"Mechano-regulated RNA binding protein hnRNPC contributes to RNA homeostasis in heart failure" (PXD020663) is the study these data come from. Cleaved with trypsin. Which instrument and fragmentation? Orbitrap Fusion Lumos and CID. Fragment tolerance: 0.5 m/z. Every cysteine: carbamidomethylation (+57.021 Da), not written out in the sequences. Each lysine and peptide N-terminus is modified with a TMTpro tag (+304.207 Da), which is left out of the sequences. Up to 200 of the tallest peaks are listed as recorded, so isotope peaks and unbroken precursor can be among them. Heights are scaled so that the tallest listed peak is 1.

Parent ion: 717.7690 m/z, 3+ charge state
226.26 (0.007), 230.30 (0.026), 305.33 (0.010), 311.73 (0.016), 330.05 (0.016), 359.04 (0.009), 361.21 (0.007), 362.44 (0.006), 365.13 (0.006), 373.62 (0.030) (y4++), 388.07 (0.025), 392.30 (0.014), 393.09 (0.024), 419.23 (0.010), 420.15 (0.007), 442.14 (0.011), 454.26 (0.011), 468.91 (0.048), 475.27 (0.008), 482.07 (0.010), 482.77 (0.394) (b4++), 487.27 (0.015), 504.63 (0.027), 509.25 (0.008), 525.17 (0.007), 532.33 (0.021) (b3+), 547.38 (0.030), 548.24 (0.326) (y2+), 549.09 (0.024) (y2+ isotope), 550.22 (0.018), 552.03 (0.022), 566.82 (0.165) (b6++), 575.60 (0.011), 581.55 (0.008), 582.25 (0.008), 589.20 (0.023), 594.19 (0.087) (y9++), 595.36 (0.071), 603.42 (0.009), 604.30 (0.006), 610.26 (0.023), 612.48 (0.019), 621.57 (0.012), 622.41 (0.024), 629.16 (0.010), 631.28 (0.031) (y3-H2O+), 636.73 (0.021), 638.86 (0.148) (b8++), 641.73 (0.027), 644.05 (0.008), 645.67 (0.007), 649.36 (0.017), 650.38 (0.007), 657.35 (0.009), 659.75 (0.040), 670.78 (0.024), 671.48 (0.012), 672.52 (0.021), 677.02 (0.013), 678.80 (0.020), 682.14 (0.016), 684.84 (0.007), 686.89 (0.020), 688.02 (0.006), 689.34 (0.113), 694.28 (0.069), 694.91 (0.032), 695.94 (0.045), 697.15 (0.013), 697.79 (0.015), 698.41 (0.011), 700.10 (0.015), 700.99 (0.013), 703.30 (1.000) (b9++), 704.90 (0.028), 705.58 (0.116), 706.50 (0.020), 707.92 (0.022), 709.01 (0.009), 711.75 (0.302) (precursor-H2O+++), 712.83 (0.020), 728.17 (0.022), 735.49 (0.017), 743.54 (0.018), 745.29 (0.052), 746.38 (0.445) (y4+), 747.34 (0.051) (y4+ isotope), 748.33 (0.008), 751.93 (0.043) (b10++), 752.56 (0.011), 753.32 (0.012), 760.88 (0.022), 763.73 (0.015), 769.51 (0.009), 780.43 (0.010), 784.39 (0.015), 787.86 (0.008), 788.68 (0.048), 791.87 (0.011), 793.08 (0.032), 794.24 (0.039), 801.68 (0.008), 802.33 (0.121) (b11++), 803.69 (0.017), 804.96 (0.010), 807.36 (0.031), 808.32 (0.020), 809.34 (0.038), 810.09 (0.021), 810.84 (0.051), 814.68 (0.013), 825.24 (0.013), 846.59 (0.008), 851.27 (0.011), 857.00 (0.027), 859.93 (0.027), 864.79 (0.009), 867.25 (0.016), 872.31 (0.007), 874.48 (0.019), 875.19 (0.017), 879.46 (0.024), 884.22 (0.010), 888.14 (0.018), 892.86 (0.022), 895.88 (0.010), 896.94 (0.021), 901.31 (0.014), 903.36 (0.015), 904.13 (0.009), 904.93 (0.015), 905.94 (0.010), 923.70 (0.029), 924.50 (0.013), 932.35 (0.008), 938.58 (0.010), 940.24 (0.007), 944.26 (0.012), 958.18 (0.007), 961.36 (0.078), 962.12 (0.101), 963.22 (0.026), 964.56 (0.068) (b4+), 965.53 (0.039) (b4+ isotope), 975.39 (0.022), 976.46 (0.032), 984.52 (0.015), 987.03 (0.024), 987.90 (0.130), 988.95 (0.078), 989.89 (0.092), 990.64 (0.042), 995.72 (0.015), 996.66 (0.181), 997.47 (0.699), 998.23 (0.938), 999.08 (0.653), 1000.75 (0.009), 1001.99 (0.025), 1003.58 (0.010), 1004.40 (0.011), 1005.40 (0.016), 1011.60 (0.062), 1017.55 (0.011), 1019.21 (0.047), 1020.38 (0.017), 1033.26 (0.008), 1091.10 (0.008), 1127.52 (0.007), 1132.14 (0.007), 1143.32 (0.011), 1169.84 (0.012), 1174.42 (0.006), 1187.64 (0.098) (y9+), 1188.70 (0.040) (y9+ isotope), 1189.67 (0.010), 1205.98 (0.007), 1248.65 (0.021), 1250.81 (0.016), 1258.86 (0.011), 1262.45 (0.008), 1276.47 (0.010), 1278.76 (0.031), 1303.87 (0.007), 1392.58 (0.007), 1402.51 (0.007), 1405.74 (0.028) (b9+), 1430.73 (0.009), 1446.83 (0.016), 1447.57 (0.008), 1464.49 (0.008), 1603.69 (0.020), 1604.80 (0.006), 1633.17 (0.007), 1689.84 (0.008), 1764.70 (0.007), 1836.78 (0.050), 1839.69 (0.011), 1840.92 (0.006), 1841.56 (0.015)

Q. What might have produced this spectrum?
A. GGLKPAGSEPTPK (very high, 99%)

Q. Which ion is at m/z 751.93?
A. The annotation at m/z 751.93 is b10++, which stands for the first 10 residues (GGLKPAGSEP), charge 2+.

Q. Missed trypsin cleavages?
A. Zero.